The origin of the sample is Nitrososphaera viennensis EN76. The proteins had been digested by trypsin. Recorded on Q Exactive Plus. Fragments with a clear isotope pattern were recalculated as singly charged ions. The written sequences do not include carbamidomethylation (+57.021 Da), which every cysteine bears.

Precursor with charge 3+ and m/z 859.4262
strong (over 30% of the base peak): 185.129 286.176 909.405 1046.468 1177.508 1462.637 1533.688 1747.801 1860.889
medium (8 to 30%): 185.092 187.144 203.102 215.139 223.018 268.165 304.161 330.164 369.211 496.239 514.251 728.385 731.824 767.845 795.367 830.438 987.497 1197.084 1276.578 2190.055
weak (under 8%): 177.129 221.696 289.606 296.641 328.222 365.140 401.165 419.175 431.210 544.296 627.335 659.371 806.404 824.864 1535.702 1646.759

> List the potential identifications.
AITTSELLTIAGEVMHNSQFEER, confident

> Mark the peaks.
185.092 int. TT-18; 185.129 b2; 187.144 int. IT-28; 203.102 int. TT; 215.139 int. IT; 268.165 b3-18; 286.176 b3; 304.161 y2; 328.222 int. LLT; 330.164 int. SEL; 369.211 b4-18; 419.175 int. TTSE; 731.824 y12^2; 795.367 y6; 909.405 y7; 987.497 y17^2; 1046.468 y8; 1177.508 y9; 1276.578 y10; 1462.637 y12; 1533.688 y13; 1646.759 y14; 1747.801 y15; 1860.889 y16; 2190.055 y19

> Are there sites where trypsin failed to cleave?
None present.

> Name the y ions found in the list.
y2, y6, y7, y8, y9, y10, y12, y13, y14, y15, y16, y17 and y19.

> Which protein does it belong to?
2-isopropylmalate synthase (leuA, A0A060HHN8), residues 358 to 380.

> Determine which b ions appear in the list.
b2 and b3.